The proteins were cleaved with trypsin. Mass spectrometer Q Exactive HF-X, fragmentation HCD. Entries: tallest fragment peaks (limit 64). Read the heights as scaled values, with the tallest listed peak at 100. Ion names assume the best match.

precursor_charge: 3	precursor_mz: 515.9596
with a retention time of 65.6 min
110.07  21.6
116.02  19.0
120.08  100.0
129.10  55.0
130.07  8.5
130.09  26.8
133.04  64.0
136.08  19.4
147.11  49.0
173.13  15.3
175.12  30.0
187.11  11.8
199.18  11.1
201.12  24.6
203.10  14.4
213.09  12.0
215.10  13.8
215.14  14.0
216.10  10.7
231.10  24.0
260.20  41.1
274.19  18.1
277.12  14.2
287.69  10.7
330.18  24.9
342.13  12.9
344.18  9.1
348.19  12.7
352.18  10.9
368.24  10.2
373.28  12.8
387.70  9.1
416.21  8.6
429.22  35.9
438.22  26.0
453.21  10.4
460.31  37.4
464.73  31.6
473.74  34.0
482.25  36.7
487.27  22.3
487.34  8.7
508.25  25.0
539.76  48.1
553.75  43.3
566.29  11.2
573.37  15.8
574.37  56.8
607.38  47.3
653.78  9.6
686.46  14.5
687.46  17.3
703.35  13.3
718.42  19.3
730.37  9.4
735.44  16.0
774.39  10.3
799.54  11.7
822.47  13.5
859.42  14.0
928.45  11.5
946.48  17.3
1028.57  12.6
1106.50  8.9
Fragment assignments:
120.08  imm(F)
574.37  y5+
175.12  y1+
687.46  y6+
859.42  b7+
1028.57  y9+
287.69  y5++
730.37  b6+
487.34  y4+
Potential peptides:
  KFEIPDELSALKR, very strong, 99%
Calculated mass: 1544.8562 Da; Mass error: +0.5 ppm; Residues the ladder does not order: K1-I4, P5-D6, A10-K12
Probable co-eluting peptide: TEIIILATR (2+), giving b2+ 231.10, b3+ 344.18, y5+ 573.37, y6+ 686.46, y7+ 799.54